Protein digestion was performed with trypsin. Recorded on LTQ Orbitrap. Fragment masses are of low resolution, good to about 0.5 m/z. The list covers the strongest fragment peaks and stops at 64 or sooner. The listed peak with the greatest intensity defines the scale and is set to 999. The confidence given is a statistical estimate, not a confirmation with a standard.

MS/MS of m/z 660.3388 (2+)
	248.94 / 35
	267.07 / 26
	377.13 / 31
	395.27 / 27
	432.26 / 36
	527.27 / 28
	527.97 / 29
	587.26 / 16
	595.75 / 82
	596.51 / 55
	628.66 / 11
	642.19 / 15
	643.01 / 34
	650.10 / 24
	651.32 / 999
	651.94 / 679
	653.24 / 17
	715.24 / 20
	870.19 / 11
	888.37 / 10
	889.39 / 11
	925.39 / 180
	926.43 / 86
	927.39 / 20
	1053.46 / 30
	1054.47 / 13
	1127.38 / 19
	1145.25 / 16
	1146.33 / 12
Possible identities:
1) EHKPLPADAADR (near certain)
PTMs: none
Monoisotopic mass: 1318.6630 Da
Backbone bonds with an ion: 5 of 11
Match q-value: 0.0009
Stretches of unproven order: P4-L5, P6-D8, A9-R12
Peak labels: y4 432.26, y7 715.24, y9 925.39, y10 1053.46, y10^2+ 527.27, y11^2+ 595.75, b2 267.07, b3 395.27, b8 888.37, b2-H2O 248.94, b3-H2O 377.13, b5-H2O 587.26, parent-H2O^2+ 651.32, y9 isotope 926.43, y10 isotope 1054.47